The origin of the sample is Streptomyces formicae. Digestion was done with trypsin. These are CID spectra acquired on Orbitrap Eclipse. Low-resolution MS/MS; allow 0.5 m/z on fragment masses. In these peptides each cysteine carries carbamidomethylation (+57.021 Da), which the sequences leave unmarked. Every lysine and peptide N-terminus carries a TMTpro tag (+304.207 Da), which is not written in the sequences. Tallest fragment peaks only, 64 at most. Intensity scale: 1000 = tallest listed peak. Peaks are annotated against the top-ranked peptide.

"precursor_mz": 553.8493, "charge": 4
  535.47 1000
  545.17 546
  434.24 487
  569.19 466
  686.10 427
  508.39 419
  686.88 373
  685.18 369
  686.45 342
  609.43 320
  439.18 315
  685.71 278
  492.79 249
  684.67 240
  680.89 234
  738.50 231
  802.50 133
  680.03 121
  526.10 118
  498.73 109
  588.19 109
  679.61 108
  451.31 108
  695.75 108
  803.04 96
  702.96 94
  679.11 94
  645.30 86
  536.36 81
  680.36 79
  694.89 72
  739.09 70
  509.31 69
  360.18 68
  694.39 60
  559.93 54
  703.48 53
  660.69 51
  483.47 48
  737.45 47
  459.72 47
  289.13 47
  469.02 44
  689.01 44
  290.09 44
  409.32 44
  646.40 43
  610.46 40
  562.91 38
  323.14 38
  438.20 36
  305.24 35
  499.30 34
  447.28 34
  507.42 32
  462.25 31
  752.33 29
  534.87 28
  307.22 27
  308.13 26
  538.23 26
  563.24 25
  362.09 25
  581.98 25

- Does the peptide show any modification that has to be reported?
  No, none.

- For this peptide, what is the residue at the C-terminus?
  Lysine, K.

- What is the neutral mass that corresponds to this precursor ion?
  2211.368 Da, where the mass equals 4 times (m/z − 1.00728).

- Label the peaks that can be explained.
  - 451.31: y1 +K
- 508.39: y2 +G
- 609.43: y3 +T
- 737.45: y4 +Q
- 702.96: b7^2+
- 738.50: b8^2+ +A
- 492.79: b8^3+
- 802.50: b9^2+ +Q
- 535.47: b9^3+
- 569.19: b10^3+ +T
- 588.19: b11^3+ +G
- 509.31: y2 M+1
- 610.46: y3 M+1

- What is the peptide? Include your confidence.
  RKPPFGIAQTGK (99%)

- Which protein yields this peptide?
  Glycine--tRNA ligase (glyQS, A0A291Q815), residues 180 to 191.

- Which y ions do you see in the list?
  y1, y2, y3 and y4.